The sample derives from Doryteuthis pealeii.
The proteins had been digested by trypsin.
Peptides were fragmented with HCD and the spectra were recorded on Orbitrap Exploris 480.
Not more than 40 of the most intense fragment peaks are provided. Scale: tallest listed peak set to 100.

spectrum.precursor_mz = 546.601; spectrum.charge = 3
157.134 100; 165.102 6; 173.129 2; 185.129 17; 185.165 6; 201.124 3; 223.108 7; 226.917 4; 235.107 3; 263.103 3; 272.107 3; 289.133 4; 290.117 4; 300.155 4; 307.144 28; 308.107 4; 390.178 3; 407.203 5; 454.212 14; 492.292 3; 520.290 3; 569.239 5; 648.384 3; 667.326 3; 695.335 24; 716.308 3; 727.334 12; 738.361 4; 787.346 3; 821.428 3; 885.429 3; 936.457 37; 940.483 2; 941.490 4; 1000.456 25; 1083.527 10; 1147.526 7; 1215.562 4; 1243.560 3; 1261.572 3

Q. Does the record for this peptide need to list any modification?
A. Yes. To be listed: oxidation on M7 and carbamidomethylation on C12.

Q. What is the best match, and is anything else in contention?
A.
  AISYRLM[+15.9949]AFDFC[+57.0215]K, 99%

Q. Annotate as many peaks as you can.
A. {"a2": 157.134, "internal IS-CO": 173.129, "b2": 185.129, "internal IS": 201.124, "internal FD-CO": 235.107, "internal FD": 263.103, "y2-H2O": 289.133, "y2-NH3": 290.117, "y2": 307.144, "internal FC[+57.0215]": 308.107, "internal SYR": 407.203, "y3": 454.212, "internal ISYR": 520.290, "y4": 569.239, "y11-CH4SO(2+)": 695.335, "y5": 716.308, "y11(2+)": 727.334, "y6": 787.346}

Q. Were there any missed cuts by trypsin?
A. The chain stayed uncut after R5, which makes 1.

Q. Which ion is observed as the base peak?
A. The m/z 157.134 peak is a2, meaning the first 2 residues (AI), charge 1+, minus CO.

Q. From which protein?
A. Clathrin assembly protein AP180 (AP180, Q9U6M6), residues 155 to 167.

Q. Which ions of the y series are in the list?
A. y2, y3, y4, y5, y6 and y11.